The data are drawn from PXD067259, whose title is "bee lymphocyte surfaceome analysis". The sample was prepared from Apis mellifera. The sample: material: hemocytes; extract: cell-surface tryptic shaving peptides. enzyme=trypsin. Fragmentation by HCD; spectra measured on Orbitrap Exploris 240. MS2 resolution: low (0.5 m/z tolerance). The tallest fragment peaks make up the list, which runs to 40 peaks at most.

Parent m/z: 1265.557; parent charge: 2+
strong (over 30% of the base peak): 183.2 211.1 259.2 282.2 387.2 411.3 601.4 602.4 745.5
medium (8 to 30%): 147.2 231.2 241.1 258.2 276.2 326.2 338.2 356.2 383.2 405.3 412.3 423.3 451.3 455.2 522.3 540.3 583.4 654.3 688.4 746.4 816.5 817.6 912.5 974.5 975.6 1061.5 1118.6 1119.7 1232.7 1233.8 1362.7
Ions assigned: y5+ 601.4 | b2+ 259.2 | y5+ isotope 602.4 | y7+ 745.5 | y3-H2O+ 387.2 | y3+ 405.3 | b3-H2O+ 338.2 | y8+ 816.5 | b4-H2O+ 451.3 | y2-H2O+ 258.2 | y2+ 276.2 | y6+ 688.4 | b5-H2O+ 522.3 | y12+ 1118.6 | y8+ isotope 817.6 | y10+ 974.5 | b2-H2O+ 241.1 | b3+ 356.2 | b5+ 540.3 | y1+ 147.2 | y13+ 1232.7 | y5-H2O+ 583.4 | a2+ 231.2 | b9+ 912.5 | y11+ 1061.5
Proposed sequence: EEPLAEGGEEQENGSGTAGSPVEEK
Probability correct: 99%
Modifications: none | Share of listed intensity explained: 65% | Cleavages seen: 15 of 24 | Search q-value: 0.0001 | Organism: Apis mellifera